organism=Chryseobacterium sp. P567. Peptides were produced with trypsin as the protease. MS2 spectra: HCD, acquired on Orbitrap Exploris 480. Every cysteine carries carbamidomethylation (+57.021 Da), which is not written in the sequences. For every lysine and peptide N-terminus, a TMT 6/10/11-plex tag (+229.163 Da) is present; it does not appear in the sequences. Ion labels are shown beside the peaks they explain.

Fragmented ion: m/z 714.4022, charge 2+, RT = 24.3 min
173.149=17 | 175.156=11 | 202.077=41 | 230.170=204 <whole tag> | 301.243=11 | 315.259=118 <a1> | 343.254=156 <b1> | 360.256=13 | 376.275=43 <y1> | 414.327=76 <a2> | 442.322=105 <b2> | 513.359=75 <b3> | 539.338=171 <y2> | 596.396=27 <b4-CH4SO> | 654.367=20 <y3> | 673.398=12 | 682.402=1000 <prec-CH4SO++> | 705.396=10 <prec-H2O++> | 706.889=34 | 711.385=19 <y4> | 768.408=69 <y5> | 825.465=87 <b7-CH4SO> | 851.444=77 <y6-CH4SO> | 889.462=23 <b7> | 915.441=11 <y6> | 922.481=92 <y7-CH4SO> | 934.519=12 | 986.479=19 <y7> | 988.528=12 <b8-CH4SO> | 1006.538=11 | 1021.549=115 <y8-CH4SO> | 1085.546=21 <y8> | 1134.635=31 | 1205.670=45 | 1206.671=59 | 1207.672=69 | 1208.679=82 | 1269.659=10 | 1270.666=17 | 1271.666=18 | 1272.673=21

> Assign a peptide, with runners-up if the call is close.
IVAM(ox)GGDYK - confident, 99%

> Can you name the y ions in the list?
y1, y2, y3, y4, y5, y6, y7 and y8.

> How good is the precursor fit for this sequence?
That is an error of +0.2 ppm, since the calculated m/z is 714.4021.